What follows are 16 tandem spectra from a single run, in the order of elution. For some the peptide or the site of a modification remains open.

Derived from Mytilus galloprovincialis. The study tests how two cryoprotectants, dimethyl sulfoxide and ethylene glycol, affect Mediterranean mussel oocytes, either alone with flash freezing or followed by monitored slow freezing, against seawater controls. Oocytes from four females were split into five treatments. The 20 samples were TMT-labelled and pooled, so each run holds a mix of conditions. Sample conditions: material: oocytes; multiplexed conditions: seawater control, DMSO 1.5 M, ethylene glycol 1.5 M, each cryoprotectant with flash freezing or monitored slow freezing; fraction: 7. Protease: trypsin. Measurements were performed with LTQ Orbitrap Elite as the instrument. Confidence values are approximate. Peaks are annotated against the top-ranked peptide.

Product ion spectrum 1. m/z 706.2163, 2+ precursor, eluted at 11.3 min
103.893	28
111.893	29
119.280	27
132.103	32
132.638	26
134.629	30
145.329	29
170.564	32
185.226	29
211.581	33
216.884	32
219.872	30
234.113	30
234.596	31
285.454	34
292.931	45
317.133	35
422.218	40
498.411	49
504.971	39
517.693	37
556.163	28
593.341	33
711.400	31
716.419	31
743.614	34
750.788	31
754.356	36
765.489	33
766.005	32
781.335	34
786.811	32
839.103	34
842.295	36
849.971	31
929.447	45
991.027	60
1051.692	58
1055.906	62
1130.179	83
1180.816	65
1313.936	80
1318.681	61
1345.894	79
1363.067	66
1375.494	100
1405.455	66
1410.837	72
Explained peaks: no ion series assigned
Sequence: unidentified

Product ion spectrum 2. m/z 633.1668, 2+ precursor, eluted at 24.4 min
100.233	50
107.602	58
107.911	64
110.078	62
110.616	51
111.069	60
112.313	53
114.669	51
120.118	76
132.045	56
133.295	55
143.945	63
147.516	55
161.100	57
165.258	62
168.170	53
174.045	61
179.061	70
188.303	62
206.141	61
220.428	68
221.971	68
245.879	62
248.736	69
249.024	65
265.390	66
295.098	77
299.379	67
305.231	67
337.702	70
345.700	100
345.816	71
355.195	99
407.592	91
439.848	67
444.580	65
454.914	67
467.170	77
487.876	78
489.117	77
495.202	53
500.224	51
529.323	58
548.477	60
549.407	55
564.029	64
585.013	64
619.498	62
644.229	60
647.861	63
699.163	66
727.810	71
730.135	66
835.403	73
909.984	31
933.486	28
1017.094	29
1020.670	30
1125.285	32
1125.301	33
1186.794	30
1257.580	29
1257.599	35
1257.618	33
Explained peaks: no ion series assigned
Sequence: unidentified

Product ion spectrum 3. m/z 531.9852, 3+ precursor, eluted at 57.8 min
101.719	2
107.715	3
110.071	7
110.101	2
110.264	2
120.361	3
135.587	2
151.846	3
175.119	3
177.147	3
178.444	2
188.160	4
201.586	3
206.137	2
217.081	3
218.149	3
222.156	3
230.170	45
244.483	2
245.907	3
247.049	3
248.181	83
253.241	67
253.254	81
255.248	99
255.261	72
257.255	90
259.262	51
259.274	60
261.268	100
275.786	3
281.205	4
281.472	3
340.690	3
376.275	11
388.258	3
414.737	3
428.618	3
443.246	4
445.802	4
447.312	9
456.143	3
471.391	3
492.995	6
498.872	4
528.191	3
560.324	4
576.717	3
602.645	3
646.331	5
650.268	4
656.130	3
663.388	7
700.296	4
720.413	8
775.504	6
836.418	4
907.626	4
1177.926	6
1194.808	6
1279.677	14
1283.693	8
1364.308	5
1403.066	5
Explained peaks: no ion series assigned
Sequence: unknown

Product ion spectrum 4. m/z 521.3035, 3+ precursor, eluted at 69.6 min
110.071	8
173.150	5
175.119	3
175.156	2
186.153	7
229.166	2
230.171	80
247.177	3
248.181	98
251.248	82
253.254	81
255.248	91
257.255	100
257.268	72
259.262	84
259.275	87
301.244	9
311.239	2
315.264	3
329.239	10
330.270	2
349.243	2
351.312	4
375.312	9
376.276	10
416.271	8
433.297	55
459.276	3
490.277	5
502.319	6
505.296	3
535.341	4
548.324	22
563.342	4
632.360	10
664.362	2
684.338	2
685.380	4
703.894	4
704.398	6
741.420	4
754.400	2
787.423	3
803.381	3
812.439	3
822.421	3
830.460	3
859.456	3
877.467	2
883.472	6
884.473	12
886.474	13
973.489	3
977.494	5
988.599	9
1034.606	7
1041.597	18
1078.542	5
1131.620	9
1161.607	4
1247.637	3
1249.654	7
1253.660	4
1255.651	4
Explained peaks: no ion series assigned
Sequence: unknown

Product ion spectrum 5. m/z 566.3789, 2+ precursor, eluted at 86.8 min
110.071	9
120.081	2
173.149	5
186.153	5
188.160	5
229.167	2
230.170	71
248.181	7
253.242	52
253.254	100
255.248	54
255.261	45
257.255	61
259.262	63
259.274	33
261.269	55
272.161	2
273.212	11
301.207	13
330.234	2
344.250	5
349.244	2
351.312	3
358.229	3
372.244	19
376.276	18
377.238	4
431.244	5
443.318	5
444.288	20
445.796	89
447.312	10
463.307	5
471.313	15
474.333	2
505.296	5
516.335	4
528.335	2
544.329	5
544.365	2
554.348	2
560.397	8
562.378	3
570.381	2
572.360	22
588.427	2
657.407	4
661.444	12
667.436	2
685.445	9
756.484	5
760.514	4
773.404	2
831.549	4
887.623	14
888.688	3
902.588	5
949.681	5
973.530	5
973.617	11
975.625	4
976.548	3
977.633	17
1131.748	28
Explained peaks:
* 376.276 = y1+
* 447.312 = y2+
* 560.397 = y3+
* 661.444 = y4+
* 760.514 = y5+
* 831.549 = y6+
* 301.207 = b1+
* 372.244 = b2+
* 471.313 = b3+
* 572.360 = b4+
* 685.445 = b5+
* 756.484 = b6+
* 554.348 = b4-H2O+
* 667.436 = b5-H2O+
* 273.212 = a1+
* 344.250 = a2+
* 443.318 = a3+
* 544.365 = a4+
* 1131.748 = p+
* 230.170 = cleaved tag
Sequence: (+229.16)-AAVTLAK(+229.16)
Confidence: 90%

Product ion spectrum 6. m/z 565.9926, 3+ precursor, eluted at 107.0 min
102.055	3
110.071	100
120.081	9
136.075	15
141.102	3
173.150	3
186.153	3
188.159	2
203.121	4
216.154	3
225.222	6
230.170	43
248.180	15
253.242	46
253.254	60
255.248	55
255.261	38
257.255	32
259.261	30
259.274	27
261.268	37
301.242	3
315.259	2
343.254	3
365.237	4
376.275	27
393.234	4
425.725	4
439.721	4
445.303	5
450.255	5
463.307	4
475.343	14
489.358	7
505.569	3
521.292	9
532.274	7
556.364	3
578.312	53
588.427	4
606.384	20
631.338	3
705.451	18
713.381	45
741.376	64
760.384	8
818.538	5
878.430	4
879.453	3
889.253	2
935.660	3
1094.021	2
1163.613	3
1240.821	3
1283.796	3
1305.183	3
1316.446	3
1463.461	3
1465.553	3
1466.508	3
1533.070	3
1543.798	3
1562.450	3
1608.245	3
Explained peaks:
* 376.275 = y1+
* 475.343 = y2+
* 606.384 = y3+
* 705.451 = y4+
* 818.538 = y5+
* 393.234 = b1+
* 450.255 = b2+
* 521.292 = b3+
* 578.312 = b4+
* 741.376 = b5+
* 878.430 = b6+
* 439.721 = b6++
* 365.237 = a1+
* 713.381 = a5+
* 110.071 = imm. H
* 136.075 = imm. Y
* 230.170 = cleaved tag
Sequence: (+229.16)-YGAGYHLVMVK(+229.16)
Confidence: 99%

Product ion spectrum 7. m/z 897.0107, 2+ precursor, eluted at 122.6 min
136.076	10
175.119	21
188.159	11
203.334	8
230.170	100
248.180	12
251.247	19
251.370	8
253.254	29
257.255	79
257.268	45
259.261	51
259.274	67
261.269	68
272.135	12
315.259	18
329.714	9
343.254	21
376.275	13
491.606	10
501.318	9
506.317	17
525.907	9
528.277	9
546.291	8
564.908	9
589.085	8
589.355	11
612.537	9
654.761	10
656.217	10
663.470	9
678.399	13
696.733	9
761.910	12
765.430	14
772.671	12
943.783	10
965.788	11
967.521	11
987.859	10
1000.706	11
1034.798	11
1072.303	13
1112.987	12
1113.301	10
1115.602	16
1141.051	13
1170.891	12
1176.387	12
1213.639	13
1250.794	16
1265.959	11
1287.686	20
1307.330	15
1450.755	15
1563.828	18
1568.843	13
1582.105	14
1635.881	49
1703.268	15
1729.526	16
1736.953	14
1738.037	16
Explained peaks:
* 175.119 = y1+
* 1115.602 = y10+
* 1287.686 = y12+
* 1450.755 = y13+
* 343.254 = b1+
* 506.317 = b2+
* 678.399 = b4+
* 765.430 = b5+
* 272.135 = y2-NH3+
* 589.355 = b3-H2O+
* 315.259 = a1+
* 136.076 = imm. Y
* 230.170 = cleaved tag
Sequence: (+229.16)-LYTASLSQVQAINR
Confidence: 70%
Alternative assignments: another sequence or form 30%

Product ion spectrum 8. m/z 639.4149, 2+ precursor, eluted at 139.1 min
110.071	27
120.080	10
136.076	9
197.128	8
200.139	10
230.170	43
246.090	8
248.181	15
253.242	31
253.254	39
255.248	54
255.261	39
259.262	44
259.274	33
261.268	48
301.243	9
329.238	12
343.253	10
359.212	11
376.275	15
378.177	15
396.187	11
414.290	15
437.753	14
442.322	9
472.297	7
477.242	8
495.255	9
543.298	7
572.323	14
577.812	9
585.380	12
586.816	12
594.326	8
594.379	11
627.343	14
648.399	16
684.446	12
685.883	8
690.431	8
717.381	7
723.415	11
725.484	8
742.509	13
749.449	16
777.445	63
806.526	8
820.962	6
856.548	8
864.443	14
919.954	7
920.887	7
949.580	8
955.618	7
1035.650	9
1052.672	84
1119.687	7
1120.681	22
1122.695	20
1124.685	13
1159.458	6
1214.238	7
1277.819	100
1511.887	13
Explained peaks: no ion series assigned
Sequence: none found

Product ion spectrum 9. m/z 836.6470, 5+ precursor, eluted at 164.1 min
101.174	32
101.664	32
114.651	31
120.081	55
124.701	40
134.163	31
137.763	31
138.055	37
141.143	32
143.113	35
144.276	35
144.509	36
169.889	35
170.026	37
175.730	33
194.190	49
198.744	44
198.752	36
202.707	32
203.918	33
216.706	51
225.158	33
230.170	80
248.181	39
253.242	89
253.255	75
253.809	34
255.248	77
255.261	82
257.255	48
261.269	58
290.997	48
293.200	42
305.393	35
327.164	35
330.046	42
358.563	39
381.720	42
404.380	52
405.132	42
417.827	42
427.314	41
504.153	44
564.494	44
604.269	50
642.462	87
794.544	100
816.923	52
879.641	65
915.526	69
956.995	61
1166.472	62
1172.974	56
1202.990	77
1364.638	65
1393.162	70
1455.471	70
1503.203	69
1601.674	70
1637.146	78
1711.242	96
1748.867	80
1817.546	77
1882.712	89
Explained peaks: no ion series assigned
Sequence: unknown

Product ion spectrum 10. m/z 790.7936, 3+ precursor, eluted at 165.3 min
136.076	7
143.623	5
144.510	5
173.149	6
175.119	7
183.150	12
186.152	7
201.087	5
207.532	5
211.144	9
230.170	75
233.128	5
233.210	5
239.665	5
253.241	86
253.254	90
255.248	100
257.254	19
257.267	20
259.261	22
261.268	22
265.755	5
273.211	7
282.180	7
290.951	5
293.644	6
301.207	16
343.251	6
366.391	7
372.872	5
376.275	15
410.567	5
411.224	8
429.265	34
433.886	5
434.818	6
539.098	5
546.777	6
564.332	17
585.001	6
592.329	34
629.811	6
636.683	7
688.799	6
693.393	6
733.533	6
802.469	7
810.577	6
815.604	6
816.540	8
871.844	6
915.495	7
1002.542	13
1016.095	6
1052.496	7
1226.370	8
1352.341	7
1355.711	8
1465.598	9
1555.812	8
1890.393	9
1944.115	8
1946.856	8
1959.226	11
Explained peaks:
* 376.275 = y1+
* 733.533 = y2+
* 301.207 = b1+
* 429.265 = b2+
* 592.329 = b3+
* 802.469 = b5+
* 1002.542 = b7+
* 273.211 = a1+
* 564.332 = a3+
* 136.076 = imm. Y
* 230.170 = cleaved tag
Sequence: (+229.16)-AQYPIAEMVEYLK(+229.16)K(+229.16)
Confidence: 85%
Alternative assignments: another sequence or form 15%

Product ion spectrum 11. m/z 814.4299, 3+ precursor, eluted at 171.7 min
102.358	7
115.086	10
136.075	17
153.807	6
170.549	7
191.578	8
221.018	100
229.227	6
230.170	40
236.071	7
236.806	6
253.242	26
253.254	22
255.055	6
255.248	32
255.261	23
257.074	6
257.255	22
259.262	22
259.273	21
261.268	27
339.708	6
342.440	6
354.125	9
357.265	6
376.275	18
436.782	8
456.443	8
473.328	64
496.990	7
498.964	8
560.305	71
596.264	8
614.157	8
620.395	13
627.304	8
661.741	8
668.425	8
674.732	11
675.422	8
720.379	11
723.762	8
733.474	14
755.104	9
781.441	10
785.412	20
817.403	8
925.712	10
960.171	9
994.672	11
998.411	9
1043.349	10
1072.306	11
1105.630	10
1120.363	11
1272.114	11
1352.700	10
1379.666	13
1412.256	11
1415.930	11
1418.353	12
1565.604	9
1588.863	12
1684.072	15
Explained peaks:
* 376.275 = y1+
* 473.328 = y2+
* 620.395 = y3+
* 733.474 = y4+
* 560.305 = b3+
* 785.412 = b5+
* 136.075 = imm. Y
* 230.170 = cleaved tag
Sequence: (+229.16)-VAC(+57.02)PQC(+57.02)NMEYIILFPK(+229.16)
Confidence: 90%

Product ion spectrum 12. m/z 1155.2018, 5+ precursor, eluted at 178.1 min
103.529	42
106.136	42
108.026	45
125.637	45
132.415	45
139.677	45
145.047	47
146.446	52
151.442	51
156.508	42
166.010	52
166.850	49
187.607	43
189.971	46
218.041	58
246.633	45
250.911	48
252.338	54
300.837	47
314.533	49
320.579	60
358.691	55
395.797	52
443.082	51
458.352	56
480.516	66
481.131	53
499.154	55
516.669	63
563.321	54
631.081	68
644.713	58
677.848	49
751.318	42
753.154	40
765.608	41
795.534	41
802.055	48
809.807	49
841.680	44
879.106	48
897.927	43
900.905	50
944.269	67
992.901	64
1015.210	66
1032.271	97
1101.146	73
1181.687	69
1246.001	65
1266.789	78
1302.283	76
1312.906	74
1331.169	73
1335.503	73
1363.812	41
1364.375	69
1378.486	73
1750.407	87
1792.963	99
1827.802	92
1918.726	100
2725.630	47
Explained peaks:
* 897.927 = y12++
Sequence: (+229.16)-LEEDGLLYK(+229.16)VLWSINDNSLK(+229.16)QMFLPEDVYM(+15.99)HELEEDDIQK(+229.16)
Confidence: 40%
Alternative assignments: (+229.16)-LEEDGLLYK(+229.16)VLWSINDNSLK(+229.16)QM(+15.99)FLPEDVYMHELEEDDIQK(+229.16) 20%; another sequence or form 40%
Too few site-determining ions to place the modification firmly.

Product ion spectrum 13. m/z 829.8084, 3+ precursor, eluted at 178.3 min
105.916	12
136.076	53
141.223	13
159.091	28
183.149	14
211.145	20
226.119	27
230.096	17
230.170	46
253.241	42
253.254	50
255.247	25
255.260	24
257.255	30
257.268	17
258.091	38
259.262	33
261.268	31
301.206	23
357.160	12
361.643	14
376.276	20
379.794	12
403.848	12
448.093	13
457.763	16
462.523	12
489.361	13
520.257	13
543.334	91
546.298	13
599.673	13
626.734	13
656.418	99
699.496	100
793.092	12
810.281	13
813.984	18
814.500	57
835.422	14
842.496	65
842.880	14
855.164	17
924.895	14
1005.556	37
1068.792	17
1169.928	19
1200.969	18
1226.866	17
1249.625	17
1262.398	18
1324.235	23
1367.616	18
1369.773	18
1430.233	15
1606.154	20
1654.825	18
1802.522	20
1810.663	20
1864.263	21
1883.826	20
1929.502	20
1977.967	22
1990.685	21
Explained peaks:
* 376.276 = y1+
* 489.361 = y2+
* 699.496 = y4+
* 301.206 = b1+
* 543.334 = b3+
* 656.418 = b4+
* 842.496 = b5+
* 1005.556 = b6+
* 814.500 = a5+
* 357.160 = internal-PC(+57.02)V
* 136.076 = imm. Y
* 159.091 = imm. W
* 230.170 = cleaved tag
Sequence: (+229.16)-AIELWYPQPC(+57.02)VTTPILK(+229.16)
Confidence: 98%

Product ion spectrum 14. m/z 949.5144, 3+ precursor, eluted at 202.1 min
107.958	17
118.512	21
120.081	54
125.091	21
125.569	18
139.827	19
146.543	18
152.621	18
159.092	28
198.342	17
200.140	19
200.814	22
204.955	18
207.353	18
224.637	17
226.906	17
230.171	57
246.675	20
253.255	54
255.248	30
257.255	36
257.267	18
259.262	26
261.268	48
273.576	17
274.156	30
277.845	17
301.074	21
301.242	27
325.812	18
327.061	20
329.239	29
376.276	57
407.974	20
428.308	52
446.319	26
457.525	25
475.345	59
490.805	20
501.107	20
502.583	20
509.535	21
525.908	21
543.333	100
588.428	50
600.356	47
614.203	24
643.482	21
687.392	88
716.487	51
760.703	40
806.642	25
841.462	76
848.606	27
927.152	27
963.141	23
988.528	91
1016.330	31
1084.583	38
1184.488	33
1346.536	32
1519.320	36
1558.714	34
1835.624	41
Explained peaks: no ion series assigned
Sequence: not identified

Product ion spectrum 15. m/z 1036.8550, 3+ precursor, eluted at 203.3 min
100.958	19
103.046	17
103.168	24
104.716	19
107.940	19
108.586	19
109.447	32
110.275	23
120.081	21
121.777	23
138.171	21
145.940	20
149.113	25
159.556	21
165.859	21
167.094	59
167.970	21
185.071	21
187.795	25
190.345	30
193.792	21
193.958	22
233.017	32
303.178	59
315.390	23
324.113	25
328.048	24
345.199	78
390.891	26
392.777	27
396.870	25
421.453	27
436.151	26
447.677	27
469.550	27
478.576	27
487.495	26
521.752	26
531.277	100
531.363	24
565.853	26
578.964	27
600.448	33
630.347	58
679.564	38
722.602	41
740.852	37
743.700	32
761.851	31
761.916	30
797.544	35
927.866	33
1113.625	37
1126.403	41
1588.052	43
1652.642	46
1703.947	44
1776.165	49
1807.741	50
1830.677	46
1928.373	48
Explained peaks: no ion series assigned
Sequence: unknown

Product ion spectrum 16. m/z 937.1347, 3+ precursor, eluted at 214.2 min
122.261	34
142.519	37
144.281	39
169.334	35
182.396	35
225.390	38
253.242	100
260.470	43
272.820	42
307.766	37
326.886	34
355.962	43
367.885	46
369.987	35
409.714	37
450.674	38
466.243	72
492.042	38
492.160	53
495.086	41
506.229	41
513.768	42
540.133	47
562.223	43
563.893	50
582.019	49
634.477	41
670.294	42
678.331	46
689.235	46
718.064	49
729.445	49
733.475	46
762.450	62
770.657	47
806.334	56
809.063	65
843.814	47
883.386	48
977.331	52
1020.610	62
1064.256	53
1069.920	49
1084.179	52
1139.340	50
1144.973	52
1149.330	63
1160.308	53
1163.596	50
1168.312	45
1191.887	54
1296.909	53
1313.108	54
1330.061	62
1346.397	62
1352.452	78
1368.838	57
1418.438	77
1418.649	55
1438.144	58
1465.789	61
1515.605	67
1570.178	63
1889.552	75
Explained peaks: no ion series assigned
Sequence: no reliable match